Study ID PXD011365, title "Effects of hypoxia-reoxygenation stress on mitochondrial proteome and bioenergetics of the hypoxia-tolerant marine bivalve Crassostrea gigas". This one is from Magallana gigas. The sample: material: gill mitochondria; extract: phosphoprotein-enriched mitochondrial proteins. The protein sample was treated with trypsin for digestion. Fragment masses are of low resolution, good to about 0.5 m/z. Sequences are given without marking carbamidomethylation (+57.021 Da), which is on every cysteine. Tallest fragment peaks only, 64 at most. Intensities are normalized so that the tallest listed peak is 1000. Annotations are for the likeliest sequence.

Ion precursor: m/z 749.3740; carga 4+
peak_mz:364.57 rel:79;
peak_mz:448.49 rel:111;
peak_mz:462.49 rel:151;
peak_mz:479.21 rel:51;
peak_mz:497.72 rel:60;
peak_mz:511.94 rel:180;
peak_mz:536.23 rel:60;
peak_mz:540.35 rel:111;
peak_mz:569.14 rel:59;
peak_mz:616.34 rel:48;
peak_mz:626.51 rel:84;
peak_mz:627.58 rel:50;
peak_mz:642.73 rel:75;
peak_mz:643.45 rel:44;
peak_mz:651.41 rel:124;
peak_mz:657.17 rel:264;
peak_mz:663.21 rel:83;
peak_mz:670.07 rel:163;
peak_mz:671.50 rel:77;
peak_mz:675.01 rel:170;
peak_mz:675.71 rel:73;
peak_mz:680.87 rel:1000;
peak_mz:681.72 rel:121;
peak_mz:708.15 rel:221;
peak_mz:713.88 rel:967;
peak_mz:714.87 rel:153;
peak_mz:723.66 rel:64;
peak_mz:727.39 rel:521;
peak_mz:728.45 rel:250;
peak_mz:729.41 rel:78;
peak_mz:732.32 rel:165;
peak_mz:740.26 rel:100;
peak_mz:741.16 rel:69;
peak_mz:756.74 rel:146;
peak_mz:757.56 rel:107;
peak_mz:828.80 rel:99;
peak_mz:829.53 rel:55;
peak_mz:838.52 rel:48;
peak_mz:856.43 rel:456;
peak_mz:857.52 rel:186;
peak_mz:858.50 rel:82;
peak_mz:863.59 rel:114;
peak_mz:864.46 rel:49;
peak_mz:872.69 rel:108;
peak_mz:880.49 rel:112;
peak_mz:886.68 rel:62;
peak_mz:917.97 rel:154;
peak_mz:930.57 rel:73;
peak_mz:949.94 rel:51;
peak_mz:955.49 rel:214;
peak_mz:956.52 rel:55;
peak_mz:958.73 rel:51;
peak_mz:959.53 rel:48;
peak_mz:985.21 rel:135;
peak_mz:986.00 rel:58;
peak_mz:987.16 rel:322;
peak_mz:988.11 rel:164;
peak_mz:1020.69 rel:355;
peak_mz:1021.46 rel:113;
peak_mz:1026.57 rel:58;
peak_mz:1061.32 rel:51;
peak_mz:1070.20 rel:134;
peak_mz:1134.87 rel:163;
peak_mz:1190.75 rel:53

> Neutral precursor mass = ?
2993.467 Da; that is (m/z − 1.00728) times 4.

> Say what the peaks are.
y6 at 727.39; y7 at 856.43; y8 at 955.49; y9 at 1026.57; y12++ at 626.51; y15++ at 828.80; y16++ at 886.68; y18++ at 958.73; y19++ at 987.16; b4 at 479.21; b5 at 616.34; b8++ at 462.49; b9++ at 511.94; b10++ at 540.35; b13++ at 670.07; b19++ at 985.21; b19+++ at 657.17; b20++ at 1020.69; b20+++ at 680.87; b21++ at 1070.20; b21+++ at 713.88; b22++ at 1134.87; b26+++ at 917.97; y7-H2O at 838.52; b16-H2O++ at 863.59; a7 at 732.32; b16++ or y25+++ at 872.69; y6 isotope at 728.45; y7 isotope at 857.52; y8 isotope at 956.52

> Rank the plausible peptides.
HELVHSGYVGGSDYKNPGAAVEPLCLPK 0.99

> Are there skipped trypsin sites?
1 missed, following K15.